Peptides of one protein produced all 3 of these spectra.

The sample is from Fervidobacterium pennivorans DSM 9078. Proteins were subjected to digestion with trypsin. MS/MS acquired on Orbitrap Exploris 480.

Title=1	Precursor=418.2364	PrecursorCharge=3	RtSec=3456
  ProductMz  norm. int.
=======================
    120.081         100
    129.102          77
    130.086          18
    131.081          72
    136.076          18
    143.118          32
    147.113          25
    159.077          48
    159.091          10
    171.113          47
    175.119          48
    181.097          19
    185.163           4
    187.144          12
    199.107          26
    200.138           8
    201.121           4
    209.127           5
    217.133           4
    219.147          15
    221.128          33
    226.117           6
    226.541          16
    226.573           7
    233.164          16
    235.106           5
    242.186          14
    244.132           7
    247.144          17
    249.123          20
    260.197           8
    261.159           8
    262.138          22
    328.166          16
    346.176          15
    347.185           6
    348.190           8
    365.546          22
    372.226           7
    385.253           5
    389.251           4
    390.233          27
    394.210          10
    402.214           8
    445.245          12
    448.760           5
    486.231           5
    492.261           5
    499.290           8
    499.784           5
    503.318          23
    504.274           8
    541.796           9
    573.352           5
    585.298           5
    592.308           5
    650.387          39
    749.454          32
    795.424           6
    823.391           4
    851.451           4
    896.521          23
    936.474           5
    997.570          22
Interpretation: GTPTFVFLKDK
Estimated probability: 0.99
Fragment annotation:
| m/z | ion |
|---|---|
| 120.081 | F immonium |
| 129.102 | y(1)-H2O |
| 130.086 | y(1)-NH3 |
| 131.081 | a(2) |
| 147.113 | y(1) |
| 159.077 | b(2) |
| 171.113 | TP-CO internal |
| 181.097 | TP-H2O internal |
| 199.107 | TP internal |
| 219.147 | FV-CO internal |
| 221.128 | TF-CO internal |
| 233.164 | FL-CO internal |
| 242.186 | LK internal |
| 244.132 | y(2)-H2O |
| 247.144 | FV internal |
| 249.123 | TF internal |
| 261.159 | FL internal |
| 262.138 | y(2) |
| 328.166 | PTF-H2O internal |
| 346.176 | PTF internal |
| 348.190 | TFV internal |
| 365.546 | y(9)^3 |
| 372.226 | y(3)-H2O |
| 389.251 | FLK internal |
| 390.233 | y(3) |
| 394.210 | FVF internal |
| 445.245 | PTFV internal |
| 448.760 | y(7)^2 |
| 486.231 | b(5)-H2O |
| 499.290 | y(8)^2 |
| 503.318 | y(4) |
| 585.298 | b(6)-H2O |
| 592.308 | PTFVF internal |
| 650.387 | y(5) |
| 749.454 | y(6) |
| 896.521 | y(7) |
| 997.570 | y(8) |

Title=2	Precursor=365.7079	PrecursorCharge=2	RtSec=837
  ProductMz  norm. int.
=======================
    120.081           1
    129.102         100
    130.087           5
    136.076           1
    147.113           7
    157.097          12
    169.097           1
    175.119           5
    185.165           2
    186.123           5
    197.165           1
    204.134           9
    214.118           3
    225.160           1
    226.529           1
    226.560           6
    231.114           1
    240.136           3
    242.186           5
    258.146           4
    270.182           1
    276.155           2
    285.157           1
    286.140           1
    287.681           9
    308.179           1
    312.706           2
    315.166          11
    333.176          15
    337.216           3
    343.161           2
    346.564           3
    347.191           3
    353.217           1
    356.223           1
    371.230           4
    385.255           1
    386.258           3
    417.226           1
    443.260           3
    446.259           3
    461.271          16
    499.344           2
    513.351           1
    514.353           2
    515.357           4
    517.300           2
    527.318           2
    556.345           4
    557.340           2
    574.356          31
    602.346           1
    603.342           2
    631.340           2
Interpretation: VANIEGK
Estimated probability: 0.95
Fragment annotation:
| m/z | ion |
|---|---|
| 129.102 | y(1)-H2O |
| 130.087 | y(1)-NH3 |
| 147.113 | y(1) |
| 186.123 | y(2)-H2O |
| 204.134 | y(2) |
| 285.157 | b(3) |
| 315.166 | y(3)-H2O |
| 333.176 | y(3) |
| 446.259 | y(4) |
| 631.340 | y(6) |
Further peaks fit a co-eluting peptide: GVLKEGK (2+), giving b(2) 157.097, b(3) 270.182, y(4) 461.271, b(5) 527.318, y(5) 574.356

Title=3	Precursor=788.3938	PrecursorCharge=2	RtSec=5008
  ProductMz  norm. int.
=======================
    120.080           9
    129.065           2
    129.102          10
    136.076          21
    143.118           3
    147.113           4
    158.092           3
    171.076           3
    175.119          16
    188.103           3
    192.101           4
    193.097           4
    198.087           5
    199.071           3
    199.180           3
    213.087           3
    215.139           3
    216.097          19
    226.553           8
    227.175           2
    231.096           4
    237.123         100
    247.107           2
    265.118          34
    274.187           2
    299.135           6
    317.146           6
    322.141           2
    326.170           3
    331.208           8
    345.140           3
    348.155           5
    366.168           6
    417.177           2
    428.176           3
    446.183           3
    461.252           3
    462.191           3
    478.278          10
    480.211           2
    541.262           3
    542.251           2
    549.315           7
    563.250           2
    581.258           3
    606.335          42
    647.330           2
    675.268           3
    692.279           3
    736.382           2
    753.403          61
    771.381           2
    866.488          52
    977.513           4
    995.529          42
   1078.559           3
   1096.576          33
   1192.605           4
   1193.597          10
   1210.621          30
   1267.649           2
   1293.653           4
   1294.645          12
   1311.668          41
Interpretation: TYTNTELFGAFGVR
Estimated probability: 0.99
Fragment annotation:
| m/z | ion |
|---|---|
| 120.080 | F immonium |
| 129.065 | GA internal |
| 136.076 | Y immonium |
| 158.092 | y(1)-NH3 |
| 175.119 | y(1) |
| 188.103 | TN-CO internal |
| 198.087 | TN-H2O internal |
| 213.087 | TE-H2O internal |
| 216.097 | TN internal |
| 231.096 | TE internal |
| 237.123 | a(2) |
| 247.107 | b(2)-H2O |
| 265.118 | b(2) |
| 274.187 | y(2) |
| 299.135 | TNT-H2O internal |
| 317.146 | TNT internal |
| 331.208 | y(3) |
| 345.140 | NTE internal |
| 348.155 | b(3)-H2O |
| 366.168 | b(3) |
| 461.252 | y(4)-NH3 |
| 478.278 | y(4) |
| 480.211 | b(4) |
| 549.315 | y(5) |
| 563.250 | b(5)-H2O |
| 581.258 | b(5) |
| 606.335 | y(6) |
| 647.330 | y(12)-H2O^2 |
| 736.382 | y(7)-NH3 |
| 753.403 | y(7) |
| 866.488 | y(8) |
| 977.513 | y(9)-H2O |
| 995.529 | y(9) |
| 1078.559 | y(10)-H2O |
| 1096.576 | y(10) |
| 1192.605 | y(11)-H2O |
| 1193.597 | y(11)-NH3 |
| 1210.621 | y(11) |
| 1293.653 | y(12)-H2O |
| 1294.645 | y(12)-NH3 |
| 1311.668 | y(12) |

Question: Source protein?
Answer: Thioredoxin-related protein (Ferpe_1183, H9UCN3).

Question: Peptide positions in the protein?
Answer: VANIEGK (40-46), TYTNTELFGAFGVR (99-112), GTPTFVFLKDK (113-123).

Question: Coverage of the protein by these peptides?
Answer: In residues: 32 of 232, or 14%.